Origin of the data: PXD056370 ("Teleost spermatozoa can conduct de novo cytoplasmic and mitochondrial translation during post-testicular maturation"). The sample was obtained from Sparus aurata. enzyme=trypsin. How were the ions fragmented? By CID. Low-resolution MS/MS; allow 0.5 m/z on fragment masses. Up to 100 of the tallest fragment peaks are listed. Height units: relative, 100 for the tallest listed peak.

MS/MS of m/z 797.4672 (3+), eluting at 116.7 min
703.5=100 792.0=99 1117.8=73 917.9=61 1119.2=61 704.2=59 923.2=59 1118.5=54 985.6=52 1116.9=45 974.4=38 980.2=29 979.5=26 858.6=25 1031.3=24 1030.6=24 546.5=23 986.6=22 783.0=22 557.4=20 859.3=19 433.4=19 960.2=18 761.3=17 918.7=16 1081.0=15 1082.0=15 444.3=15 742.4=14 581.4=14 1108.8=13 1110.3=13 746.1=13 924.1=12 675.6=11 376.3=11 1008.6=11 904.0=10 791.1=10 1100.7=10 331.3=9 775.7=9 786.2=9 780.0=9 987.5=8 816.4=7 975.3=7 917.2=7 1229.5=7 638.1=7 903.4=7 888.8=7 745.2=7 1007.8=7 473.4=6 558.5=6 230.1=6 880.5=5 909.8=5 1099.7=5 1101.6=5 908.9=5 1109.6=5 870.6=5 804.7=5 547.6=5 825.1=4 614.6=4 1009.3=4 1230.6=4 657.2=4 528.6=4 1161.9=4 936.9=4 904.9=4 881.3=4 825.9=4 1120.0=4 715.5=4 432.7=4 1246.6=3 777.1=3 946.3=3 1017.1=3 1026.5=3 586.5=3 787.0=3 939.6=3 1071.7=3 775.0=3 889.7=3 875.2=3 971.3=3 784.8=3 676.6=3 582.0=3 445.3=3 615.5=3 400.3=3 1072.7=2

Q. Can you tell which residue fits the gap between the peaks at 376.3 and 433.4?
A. Gap of 57.1 observed, consistent with residue mass 57.0 for glycine (G).

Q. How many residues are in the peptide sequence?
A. 15 amino acid residues.

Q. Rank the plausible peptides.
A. [+229.1629]-TLLGQQDMLK[+229.1629]EELGK[+229.1629]
Certainty: very strong

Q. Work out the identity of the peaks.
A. 703.5 y8++; 917.9 y12++; 923.2 b12++; 985.6 b7+; 974.4 y13++; 979.5 b13++; 858.6 b11++; 1030.6 y14++; 546.5 y3+; 986.6 b7+ isotope; 557.4 b3+; 433.4 y2+; 761.3 y9++; 444.3 b2+; 742.4 b5+; 581.4 y6++; 675.6 y4+; 376.3 y1+; 1008.6 b14++; 331.3 b1+; 638.1 y7++; 558.5 b3+ isotope; 870.6 b6+; 804.7 y5+; 547.6 y3+ isotope; 825.1 y10++; 614.6 b4+; 1161.9 y6+; 676.6 y4+ isotope; 445.3 b2+ isotope

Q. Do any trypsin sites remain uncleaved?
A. The peptide has 1, after K10.